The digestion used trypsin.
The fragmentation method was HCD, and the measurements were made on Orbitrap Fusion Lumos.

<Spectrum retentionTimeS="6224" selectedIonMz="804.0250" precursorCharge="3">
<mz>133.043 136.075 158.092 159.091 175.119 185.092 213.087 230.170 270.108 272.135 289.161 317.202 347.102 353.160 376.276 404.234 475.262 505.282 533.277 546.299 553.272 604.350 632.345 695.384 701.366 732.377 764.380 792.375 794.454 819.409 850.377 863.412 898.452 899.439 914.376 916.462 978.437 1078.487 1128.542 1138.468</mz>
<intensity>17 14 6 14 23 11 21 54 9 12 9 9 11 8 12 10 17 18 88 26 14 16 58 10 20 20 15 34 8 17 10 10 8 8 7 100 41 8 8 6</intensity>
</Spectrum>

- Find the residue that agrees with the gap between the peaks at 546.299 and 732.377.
  For a gap of 186.078, the match is tryptophan (W), with residue mass 186.079.

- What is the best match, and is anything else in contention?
  [+229.1629]-SSEVC[+57.0215]ADC[+57.0215]SGPDPSWASVNR (prob. 99%)

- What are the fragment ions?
  y8	916.462
b3	533.277
b4	632.345
intact tag	230.170
b7	978.437
b5	792.375
y5	546.299
y1	175.119
int(PD)	213.087
y6	732.377
a3	505.282
y7	819.409
y4	475.262
Imm-C(cam)	133.043
a4	604.350
a5	764.380
Imm-W	159.091
y2-NH3	272.135
int(PS)	185.092
int(C[+57.0215]AD)	347.102
b6	863.412
b2	404.234
b1	317.202
y2	289.161
int(GPD)	270.108
y8-H2O	898.452
y10	1128.542
y8-NH3	899.439
y1-NH3	158.092
b8	1138.468

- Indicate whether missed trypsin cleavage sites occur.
  Missed cleavages: none.

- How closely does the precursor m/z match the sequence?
  By calculation the m/z is 804.0249, which means an error of +0.1 ppm.

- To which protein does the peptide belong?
  ARF GTPase-activating protein GIT2 isoform 1 (A0A480Y0V0), residues 7 to 26; number of other genes with the same peptide: 2.

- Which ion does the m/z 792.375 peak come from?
  The signal at m/z 792.375 corresponds to b5, namely the first 5 residues (SSEVC), charge 1+.